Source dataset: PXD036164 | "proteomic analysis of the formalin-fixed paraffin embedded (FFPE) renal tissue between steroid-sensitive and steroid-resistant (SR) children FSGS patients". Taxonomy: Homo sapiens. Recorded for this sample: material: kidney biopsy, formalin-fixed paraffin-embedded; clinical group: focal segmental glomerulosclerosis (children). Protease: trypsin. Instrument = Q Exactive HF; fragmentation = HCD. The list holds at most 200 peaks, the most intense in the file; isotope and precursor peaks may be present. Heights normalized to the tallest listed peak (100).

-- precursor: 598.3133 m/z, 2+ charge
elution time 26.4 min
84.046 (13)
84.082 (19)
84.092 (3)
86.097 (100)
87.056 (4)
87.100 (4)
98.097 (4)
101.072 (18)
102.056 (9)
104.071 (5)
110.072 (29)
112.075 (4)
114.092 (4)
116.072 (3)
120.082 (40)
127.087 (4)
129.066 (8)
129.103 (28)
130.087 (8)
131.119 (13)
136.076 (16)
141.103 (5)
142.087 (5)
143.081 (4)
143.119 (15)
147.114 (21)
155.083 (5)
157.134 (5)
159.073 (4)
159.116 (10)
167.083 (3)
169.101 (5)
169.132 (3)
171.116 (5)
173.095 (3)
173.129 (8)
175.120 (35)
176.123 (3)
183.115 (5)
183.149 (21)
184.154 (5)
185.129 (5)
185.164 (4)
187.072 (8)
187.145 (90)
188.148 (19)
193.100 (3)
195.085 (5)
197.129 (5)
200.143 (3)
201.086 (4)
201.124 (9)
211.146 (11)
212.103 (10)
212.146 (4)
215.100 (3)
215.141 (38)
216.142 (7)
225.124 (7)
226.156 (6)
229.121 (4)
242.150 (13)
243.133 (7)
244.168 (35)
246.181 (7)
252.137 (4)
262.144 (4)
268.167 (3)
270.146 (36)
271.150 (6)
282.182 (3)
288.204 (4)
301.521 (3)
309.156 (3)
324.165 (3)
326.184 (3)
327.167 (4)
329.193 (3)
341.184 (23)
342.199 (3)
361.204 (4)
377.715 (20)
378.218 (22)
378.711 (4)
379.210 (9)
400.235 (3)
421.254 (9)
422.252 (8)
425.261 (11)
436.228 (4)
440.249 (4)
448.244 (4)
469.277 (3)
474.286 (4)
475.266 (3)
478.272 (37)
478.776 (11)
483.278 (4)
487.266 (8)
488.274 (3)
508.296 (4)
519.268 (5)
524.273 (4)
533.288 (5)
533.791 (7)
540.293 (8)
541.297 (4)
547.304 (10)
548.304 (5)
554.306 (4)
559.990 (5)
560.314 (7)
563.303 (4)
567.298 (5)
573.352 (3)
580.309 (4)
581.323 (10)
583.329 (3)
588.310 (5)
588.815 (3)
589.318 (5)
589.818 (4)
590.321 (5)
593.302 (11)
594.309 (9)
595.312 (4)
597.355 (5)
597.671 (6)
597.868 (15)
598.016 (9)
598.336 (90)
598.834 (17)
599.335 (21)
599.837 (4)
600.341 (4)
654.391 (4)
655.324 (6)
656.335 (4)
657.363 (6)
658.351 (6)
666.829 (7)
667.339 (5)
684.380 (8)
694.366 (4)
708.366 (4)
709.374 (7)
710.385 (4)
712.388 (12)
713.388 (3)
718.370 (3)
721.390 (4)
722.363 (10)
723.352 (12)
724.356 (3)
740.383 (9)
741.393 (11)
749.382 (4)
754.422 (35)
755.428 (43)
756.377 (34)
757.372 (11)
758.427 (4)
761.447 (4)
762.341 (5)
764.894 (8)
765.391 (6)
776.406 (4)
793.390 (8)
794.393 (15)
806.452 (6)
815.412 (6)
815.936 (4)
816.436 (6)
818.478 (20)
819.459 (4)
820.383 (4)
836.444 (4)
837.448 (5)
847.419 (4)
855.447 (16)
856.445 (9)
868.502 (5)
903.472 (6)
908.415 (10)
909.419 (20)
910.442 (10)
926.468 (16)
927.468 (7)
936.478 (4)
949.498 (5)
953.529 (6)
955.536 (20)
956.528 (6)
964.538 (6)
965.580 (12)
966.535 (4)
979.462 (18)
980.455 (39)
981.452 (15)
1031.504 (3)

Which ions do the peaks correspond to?
m/z 86.097: imm. L/I
m/z 270.146: b2
m/z 175.120: y1
m/z 756.377: y6
m/z 110.072: imm. H
m/z 341.184: b3
m/z 101.072: imm. Q
m/z 855.447: y7
m/z 926.468: y8
m/z 84.046: imm. Q-17
m/z 242.150: a2
m/z 425.261: y3
m/z 908.415: b8
m/z 856.445: y7 isotope
m/z 540.293: y4
m/z 927.468: y8 isotope
m/z 655.324: y5
m/z 271.150: b2 isotope
m/z 142.087: b1
m/z 288.204: y2
m/z 252.137: b2-18
m/z 541.297: y4 isotope
m/z 114.092: a1
m/z 440.249: b4
m/z 524.273: b5-17
m/z 87.100: imm. L/I isotope
m/z 176.123: y1 isotope

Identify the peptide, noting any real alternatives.
[Formyl]-LQAVTDDHIR (0.85)

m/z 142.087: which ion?
The peak at m/z 142.087 is assigned to b1, which represents the first residue (L), charge 1+.